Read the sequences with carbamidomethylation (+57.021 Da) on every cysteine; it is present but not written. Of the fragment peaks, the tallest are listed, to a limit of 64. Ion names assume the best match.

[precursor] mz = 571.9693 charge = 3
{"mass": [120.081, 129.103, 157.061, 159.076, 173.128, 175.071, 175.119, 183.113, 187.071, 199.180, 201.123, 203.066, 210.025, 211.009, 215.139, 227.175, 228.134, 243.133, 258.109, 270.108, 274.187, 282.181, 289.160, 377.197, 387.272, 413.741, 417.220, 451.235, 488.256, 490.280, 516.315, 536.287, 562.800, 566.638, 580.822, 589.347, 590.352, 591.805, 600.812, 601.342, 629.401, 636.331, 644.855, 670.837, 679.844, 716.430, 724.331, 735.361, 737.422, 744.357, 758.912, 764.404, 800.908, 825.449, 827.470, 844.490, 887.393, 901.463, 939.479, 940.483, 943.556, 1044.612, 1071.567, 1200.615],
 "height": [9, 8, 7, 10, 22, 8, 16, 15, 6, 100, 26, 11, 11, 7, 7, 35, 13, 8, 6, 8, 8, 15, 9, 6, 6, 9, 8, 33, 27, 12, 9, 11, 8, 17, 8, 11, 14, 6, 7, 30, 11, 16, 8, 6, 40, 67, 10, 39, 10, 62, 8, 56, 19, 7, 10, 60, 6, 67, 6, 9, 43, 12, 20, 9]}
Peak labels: 159.076 int SA, 175.119 y1, 187.071 int EG, 199.180 a2, 215.139 int LE-CO, 227.175 b2, 243.133 int LE, 258.109 int AEG, 289.160 y3, 417.220 y4, 451.235 y8++, 488.256 y5, 536.287 y10++, 591.805 y11-H2O++, 600.812 y11++, 601.342 y6, 636.331 y12++, 670.837 y13-H2O++, 679.844 y13++, 735.361 y14-H2O++, 764.404 y7, 800.908 y15++, 901.463 y8, 1071.567 y10, 1200.615 y11
Leading candidate: LLESAEGIHYIAQGGR
P(correct): 99%
Modifications: none
Theoretical neutral mass: 1712.8846 Da
Precursor mass error: +0.9 ppm
Share of listed intensity explained: 50%
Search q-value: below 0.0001
Protein: Probable pyridoxal-dependent aminotransferase (PA5313, Q9HTP1)
Residues: 31-46
Measured neutral mass: 1712.886 Da
Residues whose order the peaks leave open: G7-I8
Looks chimeric with: VTVQSLEIVR/2 at m/z 572.34, with 201.123 b2, 274.187 y2, 387.272 y3, 516.315 y4, 629.401 y5, 716.430 y6, 844.490 y7, 943.556 y8

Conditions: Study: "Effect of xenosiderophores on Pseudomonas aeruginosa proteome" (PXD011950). The specimen is from Pseudomonas aeruginosa PAO1. Sample details: strain: PAO1; material: cell lysate; medium: iron-starvation medium. The protease here was trypsin. Note that the instrument was Q Exactive.